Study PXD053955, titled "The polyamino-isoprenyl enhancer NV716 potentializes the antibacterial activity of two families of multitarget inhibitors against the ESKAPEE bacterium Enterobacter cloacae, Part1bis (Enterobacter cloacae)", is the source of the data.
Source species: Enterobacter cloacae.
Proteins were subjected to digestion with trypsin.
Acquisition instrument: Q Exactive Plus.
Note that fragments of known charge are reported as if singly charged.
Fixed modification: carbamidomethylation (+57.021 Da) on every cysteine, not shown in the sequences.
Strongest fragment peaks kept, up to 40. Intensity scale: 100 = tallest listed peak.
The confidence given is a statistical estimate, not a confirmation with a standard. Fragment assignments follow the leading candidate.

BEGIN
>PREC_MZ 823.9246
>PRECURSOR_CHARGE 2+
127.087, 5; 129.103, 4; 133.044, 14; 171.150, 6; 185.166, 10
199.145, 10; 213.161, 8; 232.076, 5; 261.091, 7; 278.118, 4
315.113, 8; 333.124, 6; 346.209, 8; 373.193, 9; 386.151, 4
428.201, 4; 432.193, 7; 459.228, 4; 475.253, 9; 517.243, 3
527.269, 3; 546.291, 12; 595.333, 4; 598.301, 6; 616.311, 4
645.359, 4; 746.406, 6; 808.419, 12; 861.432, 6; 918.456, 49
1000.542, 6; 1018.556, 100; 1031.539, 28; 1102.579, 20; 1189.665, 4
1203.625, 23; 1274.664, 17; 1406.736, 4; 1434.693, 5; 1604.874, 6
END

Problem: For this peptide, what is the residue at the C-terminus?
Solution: Lysine (K).

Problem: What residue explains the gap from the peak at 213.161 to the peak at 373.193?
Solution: The residue matching the gap of 160.032 is cysteine (C) with carbamidomethylation, residue mass 160.031.

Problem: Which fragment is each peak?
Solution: 346.209 y3 +AQK | 475.253 y4 +E | 546.291 y5 +A | 645.359 y6 +V | 746.406 y7 +T | 861.432 y8 +D | 918.456 y9 +G | 1031.539 y10 +L | 1102.579 y11 +A | 1203.625 y12 +T | 1274.664 y13 +A | 1434.693 y14 +C | 213.161 b2 +VL | 373.193 b3 +C | 616.311 b6 +ATA | 129.103 y1-H2O | 527.269 b5-H2O | 598.301 b6-H2O | 185.166 a2 | 232.076 int(CA) | 315.113 int(CAT-H2O) | 333.124 int(CAT) | 133.044 immonium C(cam)

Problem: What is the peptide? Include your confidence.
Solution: VLCATALGDTVAEAQK
Reliability: 99%

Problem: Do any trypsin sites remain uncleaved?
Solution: Missed sites: 0.